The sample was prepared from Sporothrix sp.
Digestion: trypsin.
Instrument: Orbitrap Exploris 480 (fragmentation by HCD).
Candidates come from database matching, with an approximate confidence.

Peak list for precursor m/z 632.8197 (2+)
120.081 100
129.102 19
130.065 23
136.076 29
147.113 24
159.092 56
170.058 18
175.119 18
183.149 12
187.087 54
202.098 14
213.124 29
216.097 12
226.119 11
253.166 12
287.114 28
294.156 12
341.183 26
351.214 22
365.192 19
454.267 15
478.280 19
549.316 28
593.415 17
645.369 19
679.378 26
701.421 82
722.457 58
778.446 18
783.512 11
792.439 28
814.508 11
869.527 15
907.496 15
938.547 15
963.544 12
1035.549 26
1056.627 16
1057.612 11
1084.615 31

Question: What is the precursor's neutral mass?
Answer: Computed: 1263.625 Da. Method: (m/z − 1.00728) × 2.

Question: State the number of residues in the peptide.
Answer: Its length is 10 residues.

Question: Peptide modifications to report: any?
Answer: Yes, it is modified: carbamylation on the N-terminus.

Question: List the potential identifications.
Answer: (+43.01)-WGAEVYQQLK (high, 90%)

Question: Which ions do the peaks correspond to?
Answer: 147.11 = y1 +K | 679.38 = y5 | 778.45 = y6 +V | 907.50 = y7 +E | 1035.55 = y9 +GA | 287.11 = b2 +(+43.01)-WG | 129.10 = y1-H2O | 202.10 = a1 | 136.08 = imm Y | 159.09 = imm W

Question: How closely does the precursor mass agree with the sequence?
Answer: Calculated m/z: 632.8197; error: 0.0 ppm.